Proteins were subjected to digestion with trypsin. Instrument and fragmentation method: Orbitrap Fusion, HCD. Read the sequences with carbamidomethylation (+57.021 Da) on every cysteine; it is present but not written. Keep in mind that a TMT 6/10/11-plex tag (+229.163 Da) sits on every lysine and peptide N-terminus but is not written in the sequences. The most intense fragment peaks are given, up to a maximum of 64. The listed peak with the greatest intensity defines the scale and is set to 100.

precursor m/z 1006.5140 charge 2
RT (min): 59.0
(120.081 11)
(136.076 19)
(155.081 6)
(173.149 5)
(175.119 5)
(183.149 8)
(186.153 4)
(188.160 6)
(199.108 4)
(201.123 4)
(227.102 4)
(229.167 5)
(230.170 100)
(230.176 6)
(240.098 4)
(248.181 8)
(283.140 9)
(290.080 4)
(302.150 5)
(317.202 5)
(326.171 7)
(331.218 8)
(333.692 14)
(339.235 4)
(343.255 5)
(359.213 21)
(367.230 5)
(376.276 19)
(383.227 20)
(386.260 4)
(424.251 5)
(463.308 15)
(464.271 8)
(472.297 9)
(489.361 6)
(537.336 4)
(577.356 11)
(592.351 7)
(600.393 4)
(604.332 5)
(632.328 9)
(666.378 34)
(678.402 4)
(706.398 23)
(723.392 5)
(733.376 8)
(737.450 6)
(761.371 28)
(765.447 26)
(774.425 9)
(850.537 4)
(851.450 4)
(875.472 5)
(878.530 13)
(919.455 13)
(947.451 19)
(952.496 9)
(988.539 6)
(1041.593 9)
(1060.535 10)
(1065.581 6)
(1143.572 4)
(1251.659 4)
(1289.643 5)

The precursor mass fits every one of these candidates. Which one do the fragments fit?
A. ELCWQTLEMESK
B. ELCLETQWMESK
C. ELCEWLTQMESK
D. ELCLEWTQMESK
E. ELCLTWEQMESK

Candidate C: ELCEWLTQMESK. b and y ions matched in the spectrum: 8 for A, 8 for B, 15 for C, 11 for D and 9 for E.

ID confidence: very high, 99%
Identified fragments: 230.17: tag ion, 331.22: a1+, 359.21: b1+, 376.28: y1+, 463.31: y2+, 472.30: b2+, 592.35: y3+, 604.33: a3+, 632.33: b3+, 723.39: y4+, 733.38: a4+, 761.37: b4+, 851.45: y5+, 919.46: a5+, 947.45: b5+, 952.50: y6+, 1060.54: b6+, 1065.58: y7+, 1143.57: b7-H2O+, 1251.66: y8+, 1289.64: b8+